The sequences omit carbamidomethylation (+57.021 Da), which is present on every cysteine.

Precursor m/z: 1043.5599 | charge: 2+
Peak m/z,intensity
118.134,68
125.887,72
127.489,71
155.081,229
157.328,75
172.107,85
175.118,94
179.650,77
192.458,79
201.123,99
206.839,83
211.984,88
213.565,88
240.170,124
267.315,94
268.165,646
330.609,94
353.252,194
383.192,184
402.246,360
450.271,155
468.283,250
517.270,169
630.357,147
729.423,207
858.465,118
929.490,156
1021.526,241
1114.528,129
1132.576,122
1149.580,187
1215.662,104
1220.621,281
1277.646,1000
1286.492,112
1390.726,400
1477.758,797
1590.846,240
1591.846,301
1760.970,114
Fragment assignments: y1 +R = 175.118, y3 +NL = 402.246, y4 +D = 517.270, y5 +L = 630.357, y6 +V = 729.423, y7 +E = 858.465, y8 +Y = 1021.526, y9 +Q = 1149.580, y10 +A = 1220.621, y11 +G = 1277.646, y12 +L = 1390.726, y13 +S = 1477.758, y14 +L = 1590.846, b4 = 383.192, a2 = 201.123, int. PG = 155.081, int. LPG = 268.165, int. PGLLS = 468.283, y14 M+1 = 1591.846
Proposed sequence: DLPGLLSLGAQYEVLDNLR
Posterior probability: 99%
PTMs: none | Elemental formula: C93H152N24O30 | Calculated monoisotopic mass: 2085.1106 Da | Bonds covered: 14 of 18 | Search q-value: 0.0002 | Neutral mass: 2085.105 Da | Peptide ends: one end was not made by the enzyme | Residues the ladder does not order: D1-G4, N17-L18

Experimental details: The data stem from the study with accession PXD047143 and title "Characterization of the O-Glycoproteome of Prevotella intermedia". The sample material stems from Prevotella intermedia ATCC 25611 = DSM 20706. Recorded for this sample: strain: ATCC 25611. Peptides were produced with trypsin as the protease. Instrument | Orbitrap Fusion Lumos.